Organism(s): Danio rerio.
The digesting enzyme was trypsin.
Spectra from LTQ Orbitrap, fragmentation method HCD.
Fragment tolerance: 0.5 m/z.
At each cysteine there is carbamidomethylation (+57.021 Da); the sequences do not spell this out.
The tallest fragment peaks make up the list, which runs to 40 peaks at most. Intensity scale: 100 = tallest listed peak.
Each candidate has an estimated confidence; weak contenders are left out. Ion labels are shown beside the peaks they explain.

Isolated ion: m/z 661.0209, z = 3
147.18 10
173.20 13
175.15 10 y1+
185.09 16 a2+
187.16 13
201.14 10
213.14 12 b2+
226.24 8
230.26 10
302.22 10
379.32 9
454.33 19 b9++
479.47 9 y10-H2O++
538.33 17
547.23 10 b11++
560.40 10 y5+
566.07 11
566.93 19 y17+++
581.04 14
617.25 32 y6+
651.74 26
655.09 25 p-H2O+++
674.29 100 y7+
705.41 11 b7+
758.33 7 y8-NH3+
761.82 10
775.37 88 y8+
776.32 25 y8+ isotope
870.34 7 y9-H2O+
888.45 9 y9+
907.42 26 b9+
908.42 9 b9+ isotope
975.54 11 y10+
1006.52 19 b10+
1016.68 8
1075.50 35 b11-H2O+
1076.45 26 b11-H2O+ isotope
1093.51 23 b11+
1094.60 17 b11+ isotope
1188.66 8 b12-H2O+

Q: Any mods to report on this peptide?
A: No, none to report.

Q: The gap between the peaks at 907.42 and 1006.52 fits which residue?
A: Taking the difference yields 99.10, in agreement with valine (V), residue mass 99.07.

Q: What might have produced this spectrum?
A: LVANHVASDVSLTGGSAVQR (prob. 0.99)

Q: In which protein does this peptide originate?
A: Protein sel-1 homolog 1 (sel1l, Q5RIK6), residues 303 to 322.

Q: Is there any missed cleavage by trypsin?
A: Count: 0.

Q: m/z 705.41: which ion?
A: The peak at m/z 705.41 is assigned to b7+, which represents the first 7 residues (LVANHVA), charge 1+.

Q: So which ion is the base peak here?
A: Ion: y7+. m/z: 674.29. Corresponds to the last 7 residues (GGSAVQR), charge 1+.